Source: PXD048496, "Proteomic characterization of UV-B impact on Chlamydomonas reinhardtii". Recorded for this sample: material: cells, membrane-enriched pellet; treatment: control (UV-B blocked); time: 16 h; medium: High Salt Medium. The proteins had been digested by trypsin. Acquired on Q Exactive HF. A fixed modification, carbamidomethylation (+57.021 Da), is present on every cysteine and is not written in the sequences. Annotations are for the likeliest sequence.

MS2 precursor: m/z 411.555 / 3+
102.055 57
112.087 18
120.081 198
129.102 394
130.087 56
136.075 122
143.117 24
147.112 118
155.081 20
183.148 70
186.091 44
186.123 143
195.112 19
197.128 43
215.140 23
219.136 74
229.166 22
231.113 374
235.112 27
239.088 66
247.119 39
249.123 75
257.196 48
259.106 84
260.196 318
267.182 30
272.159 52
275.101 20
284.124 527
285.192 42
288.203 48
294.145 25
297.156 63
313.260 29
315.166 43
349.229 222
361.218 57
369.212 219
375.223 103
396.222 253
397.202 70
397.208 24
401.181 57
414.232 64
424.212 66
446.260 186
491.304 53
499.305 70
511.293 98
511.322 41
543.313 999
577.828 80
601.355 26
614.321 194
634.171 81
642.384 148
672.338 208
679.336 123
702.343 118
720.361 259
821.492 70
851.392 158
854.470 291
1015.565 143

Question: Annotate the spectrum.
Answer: 543.313 is y5, 284.124 is PAD internal, 129.102 is y1-H2O, 260.196 is y2, 672.338 is b6-H2O, 120.081 is Imm-F, 446.260 is y4, 642.384 is y6, 147.112 is y1, 375.223 is y3, 259.106 is b2-H2O, 249.123 is a2, 414.232 is EGKV internal, 297.156 is EGK-H2O internal, 102.055 is a1, 130.087 is y1-NH3, 272.159 is y5^2+, 315.166 is EGK internal, 285.192 is GKV internal, 397.208 is PADI internal

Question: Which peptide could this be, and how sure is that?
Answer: EFEGKVPADIK
Estimated confidence: firm, 99%

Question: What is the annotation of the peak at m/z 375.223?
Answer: The m/z 375.223 peak is y3, meaning the last 3 residues (DIK), charge 1+.

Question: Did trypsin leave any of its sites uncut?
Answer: No cut occurred after K5, so the count is 1.